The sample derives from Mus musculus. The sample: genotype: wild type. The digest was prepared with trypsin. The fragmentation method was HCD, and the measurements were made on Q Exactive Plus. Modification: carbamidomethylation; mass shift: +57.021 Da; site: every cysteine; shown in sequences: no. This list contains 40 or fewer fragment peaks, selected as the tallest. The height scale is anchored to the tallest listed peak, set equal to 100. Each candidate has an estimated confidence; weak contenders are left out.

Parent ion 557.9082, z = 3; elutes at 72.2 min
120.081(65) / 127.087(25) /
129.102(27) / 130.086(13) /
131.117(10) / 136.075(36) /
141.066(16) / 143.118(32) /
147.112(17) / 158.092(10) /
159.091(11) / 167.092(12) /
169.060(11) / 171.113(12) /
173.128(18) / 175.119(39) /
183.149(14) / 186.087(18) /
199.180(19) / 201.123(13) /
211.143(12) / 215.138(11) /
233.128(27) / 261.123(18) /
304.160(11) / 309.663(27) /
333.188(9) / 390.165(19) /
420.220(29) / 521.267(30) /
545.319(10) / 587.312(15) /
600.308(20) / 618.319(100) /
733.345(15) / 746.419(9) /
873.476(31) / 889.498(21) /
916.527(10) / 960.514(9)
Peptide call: ANPYECGFDPTSSAR
Match probability: 99%
Molecular formula: C70H102N20O26S | Explained intensity: 56% | Backbone bonds with an ion: 7 of 14 | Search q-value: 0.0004 | Precursor neutral mass: 1670.703 Da
Identified fragments:
* 120.081 = imm. F
* 136.075 = imm. Y
* 158.092 = a2
* 169.060 = b2-NH3
* 175.119 = y1
* 186.087 = b2
* 233.128 = internal PY-CO
* 261.123 = internal PY
* 309.663 = y6^2
* 333.188 = y3
* 390.165 = internal PYE
* 420.220 = y4
* 521.267 = y5
* 600.308 = y6-H2O
* 618.319 = y6
* 733.345 = y7